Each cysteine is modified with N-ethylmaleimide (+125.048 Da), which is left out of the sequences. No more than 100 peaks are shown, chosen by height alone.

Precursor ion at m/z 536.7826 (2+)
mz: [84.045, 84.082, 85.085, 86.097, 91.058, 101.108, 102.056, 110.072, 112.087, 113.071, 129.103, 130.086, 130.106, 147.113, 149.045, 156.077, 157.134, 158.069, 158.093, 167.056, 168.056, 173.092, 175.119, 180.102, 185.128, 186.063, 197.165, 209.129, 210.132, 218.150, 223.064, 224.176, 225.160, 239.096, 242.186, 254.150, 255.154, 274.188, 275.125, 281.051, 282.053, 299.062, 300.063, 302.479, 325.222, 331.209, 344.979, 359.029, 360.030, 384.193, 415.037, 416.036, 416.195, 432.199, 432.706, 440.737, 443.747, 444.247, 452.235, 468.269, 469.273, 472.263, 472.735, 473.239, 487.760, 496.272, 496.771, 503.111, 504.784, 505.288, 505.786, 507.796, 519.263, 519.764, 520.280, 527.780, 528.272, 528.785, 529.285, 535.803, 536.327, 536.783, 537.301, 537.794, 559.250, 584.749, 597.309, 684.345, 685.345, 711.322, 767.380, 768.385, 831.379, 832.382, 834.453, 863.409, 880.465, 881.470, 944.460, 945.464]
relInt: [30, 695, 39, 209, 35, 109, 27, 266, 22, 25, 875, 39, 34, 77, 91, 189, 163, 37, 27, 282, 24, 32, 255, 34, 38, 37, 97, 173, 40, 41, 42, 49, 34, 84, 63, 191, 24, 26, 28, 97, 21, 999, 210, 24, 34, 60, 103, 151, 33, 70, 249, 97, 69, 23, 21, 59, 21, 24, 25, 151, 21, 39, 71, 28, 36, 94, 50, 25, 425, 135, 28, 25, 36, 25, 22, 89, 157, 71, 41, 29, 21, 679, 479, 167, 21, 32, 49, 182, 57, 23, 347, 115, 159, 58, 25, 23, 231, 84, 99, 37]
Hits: {"KLM(ox)SEHGVR": 0.99}
Mods: oxidation on M3
Elemental formula: C44H77N15O14S
Error: +1.1 ppm
Backbone bonds with an ion: 8 of 8
Neutral mass: 1071.551 Da
Order not shown by the fragments: none
Peak assignments:
K-NH3 immonium: 84.082
prec 2+: 536.783
prec-CH4SO 2+: 504.784
y7-CH4SO: 767.380
H immonium: 110.072
y1: 175.119
y8-CH4SO: 880.465
L/I immonium: 86.097
y6: 684.345
y7: 831.379
prec-NH3 2+: 528.272
y4: 468.269
prec-CH4SO 2+ isotope: 505.288
y7-CH4SO isotope: 768.385
a1: 101.108
y8: 944.460
prec-H2O 2+: 527.780
y8-CH4SO isotope: 881.470
y8 2+: 472.735
y7-CH4SO 2+: 384.193
y7 2+: 416.195
b2: 242.186
y3: 331.209
y8-CH4SO 2+: 440.737
y7 isotope: 832.382
y6 isotope: 685.345
y5: 597.309
b2-H2O: 224.176
K-NH3 immonium isotope: 85.085
y8 isotope: 945.464
b2-NH3: 225.160
b3-CH4SO: 325.222
E-H2O immonium: 84.045
y8 2+ isotope: 473.239
prec-CH4SO 2+ 2nd isotope: 505.786
y1-NH3: 158.093
E immonium: 102.056
y2: 274.188
b8-CH4SO: 834.453
R-NH3 immonium: 112.087
y4 isotope: 469.273

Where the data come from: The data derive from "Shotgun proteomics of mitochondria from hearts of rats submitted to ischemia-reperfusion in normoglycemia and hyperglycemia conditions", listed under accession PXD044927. The sample derives from Rattus norvegicus. Experimental condition: material: cardiac mitochondria; treatment: ex vivo ischemia-reperfusion; medium: hyperglycemic Krebs-Henseleit buffer. The digestion used trypsin. The measurements were made on Q Exactive HF.